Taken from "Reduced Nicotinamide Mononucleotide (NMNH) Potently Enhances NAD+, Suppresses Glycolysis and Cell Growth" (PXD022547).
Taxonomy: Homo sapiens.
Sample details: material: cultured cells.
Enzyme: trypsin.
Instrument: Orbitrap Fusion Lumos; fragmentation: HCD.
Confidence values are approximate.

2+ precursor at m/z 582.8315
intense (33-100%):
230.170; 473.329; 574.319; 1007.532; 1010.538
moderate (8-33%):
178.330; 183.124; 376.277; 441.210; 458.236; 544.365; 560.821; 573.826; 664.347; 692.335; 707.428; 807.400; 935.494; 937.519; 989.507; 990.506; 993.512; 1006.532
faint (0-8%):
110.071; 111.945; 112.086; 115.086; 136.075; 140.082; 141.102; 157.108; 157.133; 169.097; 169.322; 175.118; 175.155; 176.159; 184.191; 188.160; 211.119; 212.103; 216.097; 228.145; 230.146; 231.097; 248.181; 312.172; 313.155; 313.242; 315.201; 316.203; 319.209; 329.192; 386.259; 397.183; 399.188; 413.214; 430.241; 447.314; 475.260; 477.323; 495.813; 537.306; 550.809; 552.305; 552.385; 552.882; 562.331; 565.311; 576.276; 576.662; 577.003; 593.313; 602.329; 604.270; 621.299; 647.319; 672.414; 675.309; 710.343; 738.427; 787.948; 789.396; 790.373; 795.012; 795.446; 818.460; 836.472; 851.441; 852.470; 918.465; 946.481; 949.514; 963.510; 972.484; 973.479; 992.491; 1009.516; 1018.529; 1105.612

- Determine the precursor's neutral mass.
  The m/z less the proton mass (1.00728), all multiplied by 2, is 1163.648 Da.

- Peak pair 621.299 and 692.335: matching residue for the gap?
  That is a gap of 71.036, so it matches alanine (A) (residue mass 71.037).

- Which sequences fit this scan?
  RATEYAPK(tmt)
Match confidence: confident

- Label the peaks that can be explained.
  376.277 y1
473.329 y2
544.365 y3
707.428 y4
836.472 y5
937.519 y6
228.145 b2
329.192 b3
458.236 b4
621.299 b5
692.335 b6
789.396 b7
818.460 y5-H2O
211.119 b2-NH3
441.210 b4-NH3
604.270 b5-NH3
675.309 b6-NH3
430.241 a4
573.826 precursor-H2O^2
574.319 precursor-NH3^2
112.086 imm. R-NH3
136.075 imm. Y
230.170 whole tag

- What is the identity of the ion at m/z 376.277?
  The ion at m/z 376.277 is y1, corresponding to the last residue (K), charge 1+.

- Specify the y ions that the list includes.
  y1, y2, y3, y4, y5 and y6.